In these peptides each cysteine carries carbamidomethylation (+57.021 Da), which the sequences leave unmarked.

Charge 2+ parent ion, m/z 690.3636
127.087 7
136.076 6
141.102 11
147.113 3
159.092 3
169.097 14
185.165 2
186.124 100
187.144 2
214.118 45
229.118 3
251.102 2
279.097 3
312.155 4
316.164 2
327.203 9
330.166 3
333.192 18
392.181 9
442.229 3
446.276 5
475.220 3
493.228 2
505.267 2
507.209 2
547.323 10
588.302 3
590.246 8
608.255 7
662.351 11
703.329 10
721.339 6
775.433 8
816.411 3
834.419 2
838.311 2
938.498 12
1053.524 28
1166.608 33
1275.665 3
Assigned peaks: {"imm(Y)": 136.076, "y1": 147.113, "imm(W)": 159.092, "a2": 186.124, "b2": 214.118, "internal ID": 229.118, "internal DY-CO": 251.102, "internal DY": 279.097, "internal IDT-H2O": 312.155, "y2-NH3": 316.164, "b3": 327.203, "internal IDT": 330.166, "y2": 333.192, "internal IDY": 392.181, "b4": 442.229, "y3": 446.276, "internal YIDT": 493.228, "internal IDYI": 505.267, "internal DYID": 507.209, "y4": 547.323, "y5": 662.351, "y6": 775.433, "y7": 938.498, "y8": 1053.524, "y9": 1166.608}
First choice: NVIDYIDTIWK
Certainty: 0.99
Mods: none; Monoisotopic mass: 1378.7133 Da; Precursor error: -0.4 ppm; Bonds covered: 9 of 10; Organism: Homo sapiens; Precursor neutral mass: 1378.713 Da; Order not fixed by the main ion series: N1-V2

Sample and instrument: The analysed material came from Homo sapiens. These are HCD spectra.